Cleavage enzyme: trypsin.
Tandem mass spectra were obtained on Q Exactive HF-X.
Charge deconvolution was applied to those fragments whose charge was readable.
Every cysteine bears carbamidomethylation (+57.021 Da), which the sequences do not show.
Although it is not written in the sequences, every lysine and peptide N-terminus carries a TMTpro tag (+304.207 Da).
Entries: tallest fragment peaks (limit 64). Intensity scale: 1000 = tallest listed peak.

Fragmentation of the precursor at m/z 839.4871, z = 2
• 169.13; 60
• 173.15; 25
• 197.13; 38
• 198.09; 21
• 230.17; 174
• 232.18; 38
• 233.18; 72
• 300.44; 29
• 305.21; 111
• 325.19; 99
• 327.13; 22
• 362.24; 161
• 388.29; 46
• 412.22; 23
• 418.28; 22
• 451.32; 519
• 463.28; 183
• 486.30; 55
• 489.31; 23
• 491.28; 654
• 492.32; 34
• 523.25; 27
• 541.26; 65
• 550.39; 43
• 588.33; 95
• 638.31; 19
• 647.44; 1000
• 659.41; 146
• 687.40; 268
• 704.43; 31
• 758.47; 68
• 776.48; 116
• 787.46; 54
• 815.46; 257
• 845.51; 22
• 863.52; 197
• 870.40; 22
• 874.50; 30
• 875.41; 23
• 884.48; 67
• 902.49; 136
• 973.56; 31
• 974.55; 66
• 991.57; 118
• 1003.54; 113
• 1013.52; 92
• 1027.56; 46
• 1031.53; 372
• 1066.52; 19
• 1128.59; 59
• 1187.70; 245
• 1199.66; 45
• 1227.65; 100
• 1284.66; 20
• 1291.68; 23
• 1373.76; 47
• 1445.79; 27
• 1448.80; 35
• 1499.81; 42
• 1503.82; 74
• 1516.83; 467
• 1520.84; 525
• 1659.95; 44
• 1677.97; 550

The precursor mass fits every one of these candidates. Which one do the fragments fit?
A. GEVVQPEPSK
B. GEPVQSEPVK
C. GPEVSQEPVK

B, which is GEPVQSEPVK. Matching the b and y ions to the spectrum gives 5 for A, 16 for B and 12 for C.

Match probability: 0.99
Assignments:
451.32: y1 +K
550.39: y2 +V
647.44: y3 +P
776.48: y4 +E
863.52: y5 +S
991.57: y6 +Q
1187.70: y8 +PV
362.24: b1 +G
491.28: b2 +E
588.33: b3 +P
687.40: b4 +V
815.46: b5 +Q
902.49: b6 +S
1031.53: b7 +E
1128.59: b8 +P
1227.65: b9 +V
758.47: y4-H2O
845.51: y5-H2O
973.56: y6-H2O
974.55: y6-NH3
884.48: b6-H2O
1013.52: b7-H2O
463.28: a2
659.41: a4
787.46: a5
874.50: a6
1003.54: a7
1199.66: a9
1677.97: parent
169.13: int(PV-CO)
197.13: int(PV)
325.19: int(PVQ)
412.22: int(PVQS)
541.26: int(PVQSE)
638.31: int(PVQSEP)
305.21: whole tag